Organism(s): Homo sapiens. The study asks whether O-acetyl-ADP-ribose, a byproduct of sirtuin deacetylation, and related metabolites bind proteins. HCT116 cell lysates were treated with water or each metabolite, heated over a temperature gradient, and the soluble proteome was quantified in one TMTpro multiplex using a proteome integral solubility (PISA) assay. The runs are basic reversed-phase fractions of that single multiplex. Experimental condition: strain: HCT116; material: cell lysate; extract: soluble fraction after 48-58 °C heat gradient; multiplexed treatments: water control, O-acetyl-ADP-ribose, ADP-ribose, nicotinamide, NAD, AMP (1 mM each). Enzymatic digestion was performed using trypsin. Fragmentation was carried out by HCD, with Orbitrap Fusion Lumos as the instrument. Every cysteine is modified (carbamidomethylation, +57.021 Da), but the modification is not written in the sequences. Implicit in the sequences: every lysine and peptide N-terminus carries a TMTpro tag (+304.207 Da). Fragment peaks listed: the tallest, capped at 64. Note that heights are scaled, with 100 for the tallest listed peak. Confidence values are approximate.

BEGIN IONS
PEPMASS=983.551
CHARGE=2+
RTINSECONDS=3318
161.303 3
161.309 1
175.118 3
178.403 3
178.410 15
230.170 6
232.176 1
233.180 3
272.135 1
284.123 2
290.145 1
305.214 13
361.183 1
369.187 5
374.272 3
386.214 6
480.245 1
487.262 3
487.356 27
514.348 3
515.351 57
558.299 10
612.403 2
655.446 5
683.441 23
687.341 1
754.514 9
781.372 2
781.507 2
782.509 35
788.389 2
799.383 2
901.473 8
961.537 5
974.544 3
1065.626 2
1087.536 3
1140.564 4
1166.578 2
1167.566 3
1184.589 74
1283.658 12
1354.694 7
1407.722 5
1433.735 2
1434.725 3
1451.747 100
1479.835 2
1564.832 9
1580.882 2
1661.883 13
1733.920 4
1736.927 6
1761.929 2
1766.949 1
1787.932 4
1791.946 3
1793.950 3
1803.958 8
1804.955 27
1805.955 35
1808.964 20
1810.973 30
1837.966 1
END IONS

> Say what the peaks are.
* 175.118 = y1 +R
* 386.214 = y3 +PN
* 487.262 = y4 +T
* 558.299 = y5 +A
* 687.341 = y6 +E
* 788.389 = y7 +T
* 901.473 = y8 +L
* 1087.536 = y10 +GE
* 1184.589 = y11 +P
* 1283.658 = y12 +V
* 1354.694 = y13 +A
* 1451.747 = y14 +P
* 1564.832 = y15 +L
* 515.351 = b2 +PL
* 612.403 = b3 +P
* 683.441 = b4 +A
* 782.509 = b5 +V
* 1065.626 = b8 +PGE
* 1479.835 = b12
* 1580.882 = b13 +T
* 272.135 = y2-NH3
* 369.187 = y3-NH3
* 1166.578 = y11-H2O
* 1167.566 = y11-NH3
* 1433.735 = y14-H2O
* 1434.725 = y14-NH3
* 374.272 = a1
* 487.356 = a2
* 655.446 = a4
* 754.514 = a5
* 974.544 = p-H2O(2+)
* 284.123 = int(PGE)
* 305.214 = intact tag

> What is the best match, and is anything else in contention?
PLPAVPGELTEATPNR
P(correct): 99%